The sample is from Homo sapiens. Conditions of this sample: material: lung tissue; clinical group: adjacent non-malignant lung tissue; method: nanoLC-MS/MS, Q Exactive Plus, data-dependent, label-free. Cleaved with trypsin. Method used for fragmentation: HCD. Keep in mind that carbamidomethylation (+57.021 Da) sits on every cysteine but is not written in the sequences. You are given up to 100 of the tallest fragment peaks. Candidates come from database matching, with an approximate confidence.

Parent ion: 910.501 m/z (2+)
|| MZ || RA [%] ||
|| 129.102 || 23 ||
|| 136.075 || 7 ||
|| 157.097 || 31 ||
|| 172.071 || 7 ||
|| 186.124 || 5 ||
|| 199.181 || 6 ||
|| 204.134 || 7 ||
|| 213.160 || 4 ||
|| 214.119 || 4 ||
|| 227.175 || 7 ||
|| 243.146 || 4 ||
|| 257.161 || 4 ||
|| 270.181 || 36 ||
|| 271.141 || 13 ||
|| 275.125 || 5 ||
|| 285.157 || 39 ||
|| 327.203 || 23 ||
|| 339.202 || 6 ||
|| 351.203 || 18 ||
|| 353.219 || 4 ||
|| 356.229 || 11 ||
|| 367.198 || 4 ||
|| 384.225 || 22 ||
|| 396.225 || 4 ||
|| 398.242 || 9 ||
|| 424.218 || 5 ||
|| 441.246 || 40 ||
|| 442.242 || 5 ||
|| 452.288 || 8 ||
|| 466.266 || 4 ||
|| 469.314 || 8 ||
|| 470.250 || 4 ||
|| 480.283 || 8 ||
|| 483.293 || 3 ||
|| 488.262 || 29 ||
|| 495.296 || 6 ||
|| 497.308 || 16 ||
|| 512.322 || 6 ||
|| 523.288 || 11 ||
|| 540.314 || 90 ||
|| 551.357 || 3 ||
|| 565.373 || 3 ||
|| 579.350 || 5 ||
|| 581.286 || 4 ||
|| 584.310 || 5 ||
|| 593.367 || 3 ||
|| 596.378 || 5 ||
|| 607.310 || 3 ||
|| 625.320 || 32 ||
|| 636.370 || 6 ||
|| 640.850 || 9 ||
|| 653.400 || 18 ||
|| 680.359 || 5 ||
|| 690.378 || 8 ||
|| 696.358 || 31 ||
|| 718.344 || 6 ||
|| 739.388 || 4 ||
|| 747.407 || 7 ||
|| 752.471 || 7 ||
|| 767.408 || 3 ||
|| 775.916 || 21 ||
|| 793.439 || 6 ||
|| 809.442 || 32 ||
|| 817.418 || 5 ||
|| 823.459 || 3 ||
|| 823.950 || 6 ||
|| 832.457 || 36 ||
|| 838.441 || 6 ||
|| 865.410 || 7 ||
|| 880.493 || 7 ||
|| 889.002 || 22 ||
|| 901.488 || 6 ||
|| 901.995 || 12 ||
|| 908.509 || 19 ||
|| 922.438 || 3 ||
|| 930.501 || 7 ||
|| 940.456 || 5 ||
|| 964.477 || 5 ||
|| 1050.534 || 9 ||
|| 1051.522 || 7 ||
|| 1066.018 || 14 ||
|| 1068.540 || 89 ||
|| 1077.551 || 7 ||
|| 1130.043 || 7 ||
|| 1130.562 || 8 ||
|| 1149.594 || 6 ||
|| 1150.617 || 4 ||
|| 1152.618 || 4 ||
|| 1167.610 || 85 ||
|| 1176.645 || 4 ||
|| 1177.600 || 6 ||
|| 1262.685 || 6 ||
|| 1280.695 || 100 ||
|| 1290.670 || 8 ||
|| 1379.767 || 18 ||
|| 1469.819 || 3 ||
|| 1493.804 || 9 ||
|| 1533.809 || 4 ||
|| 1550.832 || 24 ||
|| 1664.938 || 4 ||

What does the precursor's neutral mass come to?
With 1.00728 as the proton mass, (m/z − 1.00728) × 2 = 1818.987 Da.

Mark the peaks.
* 204.134 = y2
* 351.203 = y3
* 488.262 = y4
* 625.320 = y5
* 696.358 = y6
* 809.442 = y7
* 908.509 = y8
* 1068.540 = y9
* 1167.610 = y10
* 584.310 = y10++
* 1280.695 = y11
* 640.850 = y11++
* 1379.767 = y12
* 690.378 = y12++
* 1493.804 = y13
* 747.407 = y13++
* 1550.832 = y14
* 775.916 = y14++
* 832.457 = y15++
* 157.097 = b1
* 270.181 = b2
* 327.203 = b3
* 441.246 = b4
* 540.314 = b5
* 653.400 = b6
* 752.471 = b7
* 186.124 = y2-H2O
* 470.250 = y4-H2O
* 1051.522 = y9-NH3
* 1533.809 = y14-NH3
* 767.408 = y14-NH3++
* 823.950 = y15-NH3++
* 424.218 = b4-NH3
* 523.288 = b5-NH3
* 636.370 = b6-NH3
* 129.102 = a1
* 512.322 = a5
* 901.995 = parent-NH3++
* 172.071 = internal-GN
* 213.160 = internal-VL
* 214.119 = internal-NV
* 271.141 = internal-GNV
* 275.125 = internal-HH
* 285.157 = internal-LGN
* 384.225 = internal-LGNV

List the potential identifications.
(carb)-LLGNVLVCVLAHHFGK
Estimated confidence: 0.99

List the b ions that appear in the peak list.
b1, b2, b3, b4, b5, b6 and b7.

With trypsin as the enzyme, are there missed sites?
None present.